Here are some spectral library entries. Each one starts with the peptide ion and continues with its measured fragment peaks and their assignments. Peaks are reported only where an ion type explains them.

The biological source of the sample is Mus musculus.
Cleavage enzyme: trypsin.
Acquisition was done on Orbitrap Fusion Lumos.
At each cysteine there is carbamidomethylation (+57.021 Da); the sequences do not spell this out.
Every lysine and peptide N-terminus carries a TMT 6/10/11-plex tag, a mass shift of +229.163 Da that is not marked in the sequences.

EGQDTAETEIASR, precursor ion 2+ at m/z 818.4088
158.093 22 y1-NH3
175.119 90 y1
230.171 100 whole tag
245.125 24 y2-NH3
302.135 26 int(TAE)
331.219 33 a1
359.213 51 b1
446.273 62 y4
544.292 23 b3
659.320 77 b4
676.363 32 y6
760.369 43 b5
831.409 41 b6
932.456 33 a7
960.444 30 b7
977.489 79 y9
1092.513 31 y10
1190.538 36 b9
1277.593 26 y12
Probability correct: 0.99

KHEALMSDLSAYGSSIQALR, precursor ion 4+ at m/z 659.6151
136.076 56 Y immonium
158.093 2 y1-NH3
173.129 3 int(LS-CO)
175.120 13 y1
183.113 2 int(LS-H2O)
201.124 3 int(LS)
221.093 3 int(YG)
230.171 9 whole tag
242.151 2 int(IQ)
271.177 3 y2-NH3
288.204 3 y2
308.861 3 b4^3+
313.188 2 int(IQA)
346.556 2 b5^3+
359.241 6 y3
362.748 5 b2^2+
427.270 21 b3^2+
457.590 5 b8^3+
462.788 32 b4^2+
470.274 4 y4-NH3
487.300 14 y4
519.331 46 b5^2+
584.851 21 b6^2+
587.430 4 b1
600.384 9 y5
619.362 6 b7-H2O^2+
628.367 9 b7^2+
676.875 7 b8-H2O^2+
685.881 100 b8^2+
687.417 12 y6
742.423 11 b9^2+
774.449 15 y7
776.934 32 b10-H2O^2+
785.939 9 b10^2+
812.453 5 b11-H2O^2+
812.953 6 b11-H2O^2+ iso1
821.457 3 b11^2+
831.470 46 y8
976.524 2 y9-H2O
994.534 17 y9
1037.653 2 b5
1065.571 4 y10
1152.603 3 y11
Probability correct: 0.99

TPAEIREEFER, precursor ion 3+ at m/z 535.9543
120.081 24 F immonium
141.103 8 int(PA-CO)
158.093 20 y1-NH3
169.097 18 int(PA)
175.119 100 y1
230.171 69 whole tag
298.140 15 int(PAE)
303.224 26 a1
331.219 59 b1
424.699 9 y6-NH3^2+
451.230 23 y3
471.314 12 a3
489.755 85 y7^2+
499.309 37 b3
528.278 9 int(EIRE)
578.316 28 b8^2+
580.274 18 y4
600.357 21 a4
628.351 60 b4
629.808 8 y10-NH3^2+
638.321 31 y10^2+
651.849 9 b9^2+
691.306 13 y5-H2O
709.316 42 y5
848.392 24 y6-NH3
961.473 15 y7-NH3
1161.549 13 y9-NH3
1258.601 11 y10-NH3
Probability correct: 0.99

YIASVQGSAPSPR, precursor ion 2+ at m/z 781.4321
136.076 6 Y immonium
158.093 10 y1-NH3
175.119 25 y1
230.170 100 whole tag
255.145 24 y2-NH3
272.172 9 y2
365.239 14 a1
393.235 25 b1
439.230 7 y4-NH3
456.258 8 y4
506.319 8 b2
577.355 8 b3
664.386 13 b4
671.346 5 y7
1056.542 13 y11
1169.629 14 y12
Probability correct: 0.99